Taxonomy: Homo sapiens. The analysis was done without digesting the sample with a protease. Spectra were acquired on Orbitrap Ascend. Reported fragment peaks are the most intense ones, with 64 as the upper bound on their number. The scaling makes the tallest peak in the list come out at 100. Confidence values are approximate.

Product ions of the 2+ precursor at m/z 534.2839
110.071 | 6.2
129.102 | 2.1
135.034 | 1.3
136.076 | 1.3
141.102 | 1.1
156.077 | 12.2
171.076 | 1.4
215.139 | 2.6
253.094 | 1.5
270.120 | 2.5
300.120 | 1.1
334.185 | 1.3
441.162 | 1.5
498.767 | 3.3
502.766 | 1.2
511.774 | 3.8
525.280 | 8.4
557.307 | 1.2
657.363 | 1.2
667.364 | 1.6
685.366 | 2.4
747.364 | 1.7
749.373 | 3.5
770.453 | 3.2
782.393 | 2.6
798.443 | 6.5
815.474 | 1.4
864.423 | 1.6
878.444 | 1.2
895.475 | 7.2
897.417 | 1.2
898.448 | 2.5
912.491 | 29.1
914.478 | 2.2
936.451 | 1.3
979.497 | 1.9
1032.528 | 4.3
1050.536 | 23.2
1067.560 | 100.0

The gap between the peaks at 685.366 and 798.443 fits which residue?
The gap equals 113.077 and corresponds to leucine or isoleucine (L/I), which has a residue mass of 113.084.

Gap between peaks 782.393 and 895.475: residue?
Gap: 113.082 | Match: leucine or isoleucine (L/I) | Residue mass: 113.084

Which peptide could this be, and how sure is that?
1. ATLDRQLNH (almost certain)

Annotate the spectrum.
{"110.071": "H immonium", "156.077": "y1", "253.094": "y2-NH3", "270.120": "y2", "334.185": "y5++", "498.767": "y8++", "525.280": "prec-H2O++", "557.307": "b5", "667.364": "y5", "685.366": "b6", "770.453": "a7", "782.393": "y6", "798.443": "b7", "878.444": "y7-NH3", "895.475": "y7", "912.491": "b8", "979.497": "y8-NH3", "1067.560": "prec"}